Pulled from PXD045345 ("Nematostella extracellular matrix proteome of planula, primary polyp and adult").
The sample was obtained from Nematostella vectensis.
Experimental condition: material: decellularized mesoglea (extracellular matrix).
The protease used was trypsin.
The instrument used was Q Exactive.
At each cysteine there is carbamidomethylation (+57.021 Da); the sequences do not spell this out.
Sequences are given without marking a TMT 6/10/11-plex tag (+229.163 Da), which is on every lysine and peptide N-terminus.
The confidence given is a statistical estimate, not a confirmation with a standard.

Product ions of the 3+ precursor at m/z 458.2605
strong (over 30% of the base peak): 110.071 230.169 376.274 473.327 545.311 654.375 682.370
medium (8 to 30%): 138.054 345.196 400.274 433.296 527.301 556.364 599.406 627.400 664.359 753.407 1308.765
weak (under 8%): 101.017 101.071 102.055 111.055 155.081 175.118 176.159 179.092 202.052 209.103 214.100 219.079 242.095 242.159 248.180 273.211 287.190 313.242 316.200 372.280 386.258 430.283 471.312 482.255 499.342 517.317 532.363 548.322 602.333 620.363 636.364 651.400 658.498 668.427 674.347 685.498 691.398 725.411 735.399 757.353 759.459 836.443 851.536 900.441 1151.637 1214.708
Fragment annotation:
y1 +K: 376.27
y2 +P: 473.33
y3 +M(ox): 620.36
y4 +A: 691.40
b1 +D: 345.20
b3 +LS: 545.31
b4 +H: 682.37
b5 +A: 753.41
b6 +M(ox): 900.44
y3-CH4SO: 556.36
y4-CH4SO: 627.40
b3-H2O: 527.30
b4-H2O: 664.36
b5-H2O: 735.40
b6-CH4SO: 836.44
a2: 430.28
a3: 517.32
a4: 654.38
a5: 725.41
internal HA: 209.10
internal AM(ox): 219.08
H immonium: 110.07
intact tag: 230.17
Putative peptide: DLSHAM(ox)PK - very high, 99%
Modified residues: oxidation on M6 | Mass error: +0.8 ppm | Backbone bonds with an ion: 6 of 7 | Species: Nematostella vectensis | Residues the ladder does not order: L2-S3